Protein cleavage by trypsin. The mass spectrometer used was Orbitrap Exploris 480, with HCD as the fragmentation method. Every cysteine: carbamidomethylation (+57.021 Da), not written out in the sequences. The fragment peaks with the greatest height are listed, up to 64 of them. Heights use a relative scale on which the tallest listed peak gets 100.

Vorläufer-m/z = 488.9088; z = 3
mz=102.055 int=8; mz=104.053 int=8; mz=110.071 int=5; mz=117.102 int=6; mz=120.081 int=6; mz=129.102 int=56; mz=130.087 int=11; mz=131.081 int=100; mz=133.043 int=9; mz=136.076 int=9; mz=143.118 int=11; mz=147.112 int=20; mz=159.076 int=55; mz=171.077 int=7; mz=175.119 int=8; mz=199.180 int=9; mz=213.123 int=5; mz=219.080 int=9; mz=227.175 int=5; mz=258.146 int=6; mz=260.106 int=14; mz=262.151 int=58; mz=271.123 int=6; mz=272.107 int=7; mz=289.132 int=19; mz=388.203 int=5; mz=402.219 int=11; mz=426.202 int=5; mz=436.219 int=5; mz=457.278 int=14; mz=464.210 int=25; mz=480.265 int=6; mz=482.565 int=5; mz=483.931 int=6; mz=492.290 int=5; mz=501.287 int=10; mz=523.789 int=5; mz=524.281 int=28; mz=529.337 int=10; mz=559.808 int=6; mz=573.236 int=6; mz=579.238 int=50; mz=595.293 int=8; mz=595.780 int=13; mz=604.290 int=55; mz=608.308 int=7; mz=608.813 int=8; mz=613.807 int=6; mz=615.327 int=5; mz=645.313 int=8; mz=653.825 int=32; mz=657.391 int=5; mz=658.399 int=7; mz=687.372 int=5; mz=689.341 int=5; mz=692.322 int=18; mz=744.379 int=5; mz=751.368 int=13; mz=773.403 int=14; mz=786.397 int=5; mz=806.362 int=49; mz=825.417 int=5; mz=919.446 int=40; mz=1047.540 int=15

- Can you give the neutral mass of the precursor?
  The expression (m/z − 1.00728) × 3 evaluates to 1463.705 Da.

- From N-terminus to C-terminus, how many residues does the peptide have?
  Peptide length = 13 residues.

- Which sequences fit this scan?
  SAVCKINIDSDSR
How sure: 99%
Close rivals: none

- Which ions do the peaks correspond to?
  - 175.12: y1
- 262.15: y2
- 464.21: y4
- 579.24: y5
- 692.32: y6
- 806.36: y7
- 919.45: y8
- 1047.54: y9
- 524.28: y9 2+
- 604.29: y10 2+
- 653.83: y11 2+
- 436.22: y11 3+
- 689.34: y12 2+
- 159.08: b2
- 258.15: b3
- 773.40: b7
- 595.78: y10-NH3 2+
- 645.31: y11-NH3 2+
- 131.08: a2
- 260.11: internal VC
- 289.13: internal CK
- 388.20: internal VCK
- 402.22: internal CKI
- 501.29: internal VCKI
- 133.04: imm C(cam)